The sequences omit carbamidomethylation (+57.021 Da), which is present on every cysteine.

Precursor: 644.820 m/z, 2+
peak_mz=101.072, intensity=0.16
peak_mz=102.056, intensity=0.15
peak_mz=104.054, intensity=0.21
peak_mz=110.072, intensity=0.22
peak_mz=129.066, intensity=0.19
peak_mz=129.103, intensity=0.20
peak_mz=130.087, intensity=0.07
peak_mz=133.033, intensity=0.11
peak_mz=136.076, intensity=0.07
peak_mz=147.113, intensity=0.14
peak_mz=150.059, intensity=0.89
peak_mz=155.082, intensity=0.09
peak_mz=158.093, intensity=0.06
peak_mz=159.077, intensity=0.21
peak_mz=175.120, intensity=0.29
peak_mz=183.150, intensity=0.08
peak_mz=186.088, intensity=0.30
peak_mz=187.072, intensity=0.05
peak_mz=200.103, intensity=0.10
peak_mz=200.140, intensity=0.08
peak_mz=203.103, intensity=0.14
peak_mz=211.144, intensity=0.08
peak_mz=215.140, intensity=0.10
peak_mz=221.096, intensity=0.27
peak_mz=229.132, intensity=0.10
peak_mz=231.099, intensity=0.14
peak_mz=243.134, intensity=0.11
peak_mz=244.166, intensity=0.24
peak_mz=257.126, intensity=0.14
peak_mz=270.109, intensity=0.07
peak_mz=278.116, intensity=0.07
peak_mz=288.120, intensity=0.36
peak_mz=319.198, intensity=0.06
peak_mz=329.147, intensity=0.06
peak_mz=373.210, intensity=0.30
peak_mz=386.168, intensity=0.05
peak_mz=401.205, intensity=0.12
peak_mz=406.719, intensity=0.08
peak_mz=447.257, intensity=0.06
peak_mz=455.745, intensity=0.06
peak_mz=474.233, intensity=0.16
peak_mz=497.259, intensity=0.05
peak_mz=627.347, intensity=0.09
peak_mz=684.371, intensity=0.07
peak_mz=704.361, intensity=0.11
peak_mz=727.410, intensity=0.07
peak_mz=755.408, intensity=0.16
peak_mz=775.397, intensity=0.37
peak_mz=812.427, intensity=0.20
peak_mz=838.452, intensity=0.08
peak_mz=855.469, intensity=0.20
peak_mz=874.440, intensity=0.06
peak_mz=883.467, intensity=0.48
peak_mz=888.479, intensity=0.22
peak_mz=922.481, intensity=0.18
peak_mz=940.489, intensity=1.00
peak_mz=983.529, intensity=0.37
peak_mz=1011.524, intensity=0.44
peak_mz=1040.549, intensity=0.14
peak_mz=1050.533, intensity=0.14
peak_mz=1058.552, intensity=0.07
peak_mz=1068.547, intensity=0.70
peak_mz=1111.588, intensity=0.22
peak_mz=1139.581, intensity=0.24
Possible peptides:
- TESRPLAGAGAGAM | near certain, 99%
Bonds covered: 10 of 13
Taxon: Streptomyces rimosus
Observed mass: 1287.625 Da
Peptide ends: one end was not made by the enzyme
Peak annotations: y_1 (150.059), y_2 (221.096), y_3 (278.116), y_12 (1058.552), b_2 (231.099), b_4 (474.233), b_6 (684.371), b_7 (755.408), b_8 (812.427), b_8^2 (406.719), b_9 (883.467), b_10 (940.489), b_11 (1011.524), b_12 (1068.547), b_13 (1139.581), b_10-H2O (922.481), b_11-H2O^2 (497.259), b_12-H2O (1050.533), a_2 (203.103), a_7 (727.410), a_9 (855.469), a_11 (983.529), a_12 (1040.549), a_13 (1111.588), int AG-CO (101.072), int AG (129.066), int PL-CO (183.150), int GAG (186.088), int AGA (200.103), int PL (211.144), int AGAG (257.126), immonium E (102.056), immonium M (104.054)

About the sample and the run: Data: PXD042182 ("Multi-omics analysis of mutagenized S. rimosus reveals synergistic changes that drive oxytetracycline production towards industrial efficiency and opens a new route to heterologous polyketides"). Taxonomy: Streptomyces rimosus subsp. rimosus. Experimental condition: material: cells. Proteins were subjected to digestion with trypsin. Acquired on Q Exactive HF. The peak lists were processed by MaxQuant, which moves fragments of known charge to their 1+ m/z.